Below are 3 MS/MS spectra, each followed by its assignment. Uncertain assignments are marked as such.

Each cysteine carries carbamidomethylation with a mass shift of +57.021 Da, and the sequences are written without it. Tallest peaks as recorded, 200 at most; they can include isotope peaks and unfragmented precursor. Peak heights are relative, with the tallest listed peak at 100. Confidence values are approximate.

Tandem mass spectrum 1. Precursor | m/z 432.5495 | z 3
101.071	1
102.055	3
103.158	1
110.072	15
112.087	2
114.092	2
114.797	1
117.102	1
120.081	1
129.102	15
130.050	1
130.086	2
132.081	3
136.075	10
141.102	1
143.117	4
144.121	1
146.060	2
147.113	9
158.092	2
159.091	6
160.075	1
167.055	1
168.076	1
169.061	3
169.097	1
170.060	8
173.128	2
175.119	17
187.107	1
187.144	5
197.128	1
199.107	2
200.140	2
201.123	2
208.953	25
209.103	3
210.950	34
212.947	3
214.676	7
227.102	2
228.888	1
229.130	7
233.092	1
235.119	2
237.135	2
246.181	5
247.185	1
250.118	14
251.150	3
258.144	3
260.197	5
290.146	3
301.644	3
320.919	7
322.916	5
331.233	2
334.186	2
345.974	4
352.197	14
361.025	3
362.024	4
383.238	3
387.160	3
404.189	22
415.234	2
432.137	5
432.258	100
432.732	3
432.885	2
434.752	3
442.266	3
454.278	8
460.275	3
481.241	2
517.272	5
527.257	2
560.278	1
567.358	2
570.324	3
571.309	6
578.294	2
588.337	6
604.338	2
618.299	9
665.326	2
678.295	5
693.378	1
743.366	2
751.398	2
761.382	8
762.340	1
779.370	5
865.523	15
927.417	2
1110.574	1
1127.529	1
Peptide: TLHPESNINDR, near certain
Formula: C53H86N18O20 | Mass error: +0.1 ppm | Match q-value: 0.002
Assignments:
* 175.119 = y1+
* 290.146 = y2+
* 404.189 = y3+
* 517.272 = y4+
* 352.197 = b3+
* 578.294 = b5+
* 665.326 = b6+
* 779.370 = b7+
* 158.092 = y1-NH3+
* 387.160 = y3-NH3+
* 927.417 = y8-NH3+
* 197.128 = b2-H2O+
* 334.186 = b3-H2O+
* 560.278 = b5-H2O+
* 762.340 = b7-NH3+
* 187.144 = a2+
* 102.055 = imm. E
* 110.072 = imm. H
* 112.087 = imm. R-NH3

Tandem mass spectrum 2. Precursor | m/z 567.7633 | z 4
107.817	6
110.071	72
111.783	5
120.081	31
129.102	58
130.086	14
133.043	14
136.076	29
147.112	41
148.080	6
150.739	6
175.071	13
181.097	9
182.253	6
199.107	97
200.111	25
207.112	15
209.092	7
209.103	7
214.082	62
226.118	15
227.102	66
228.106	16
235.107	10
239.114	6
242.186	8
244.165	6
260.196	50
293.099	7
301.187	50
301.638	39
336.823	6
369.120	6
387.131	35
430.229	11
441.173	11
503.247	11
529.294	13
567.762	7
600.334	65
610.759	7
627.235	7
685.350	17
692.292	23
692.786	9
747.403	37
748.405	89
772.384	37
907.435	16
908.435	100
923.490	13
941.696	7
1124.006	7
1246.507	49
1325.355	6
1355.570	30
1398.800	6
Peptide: DSTHAN(deam)GRYDQHLSFYDLK, likely
Assignments:
* 147.112 = y1+
* 260.196 = y2+
* 685.350 = y5+
* 772.384 = y6+
* 441.173 = b4+
* 627.235 = b6+
* 1246.507 = b11+
* 692.292 = b12++
* 129.102 = y1-H2O+
* 130.086 = y1-NH3+
* 242.186 = y2-H2O+
* 175.071 = a2+
* 567.762 = precursor++++
* 110.071 = imm. H
* 120.081 = imm. F
* 136.076 = imm. Y

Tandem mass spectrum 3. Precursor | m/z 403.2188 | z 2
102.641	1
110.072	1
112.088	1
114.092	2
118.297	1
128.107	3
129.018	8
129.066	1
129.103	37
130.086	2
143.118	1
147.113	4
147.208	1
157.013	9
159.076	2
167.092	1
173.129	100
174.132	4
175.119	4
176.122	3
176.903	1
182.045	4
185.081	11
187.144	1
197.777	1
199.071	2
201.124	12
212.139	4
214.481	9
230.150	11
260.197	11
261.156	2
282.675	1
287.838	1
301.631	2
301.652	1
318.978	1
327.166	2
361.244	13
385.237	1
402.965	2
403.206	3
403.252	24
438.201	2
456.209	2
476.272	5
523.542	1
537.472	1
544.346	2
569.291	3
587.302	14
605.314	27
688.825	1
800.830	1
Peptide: ISEDTLK, near certain
Formula: C34H60N8O14 | Mass error: +0.2 ppm | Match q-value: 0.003
Assignments:
* 147.113 = y1+
* 260.197 = y2+
* 361.244 = y3+
* 476.272 = y4+
* 605.314 = y5+
* 201.124 = b2+
* 129.103 = y1-H2O+
* 130.086 = y1-NH3+
* 587.302 = y5-H2O+
* 173.129 = a2+
* 174.132 = a2+ iso1

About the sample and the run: The peptides result from digestion with trypsin. Acquisition instrument: Q Exactive HF-X. Peaks come from MaxQuant's processed lists, in which most multiply charged fragments are given as 1+.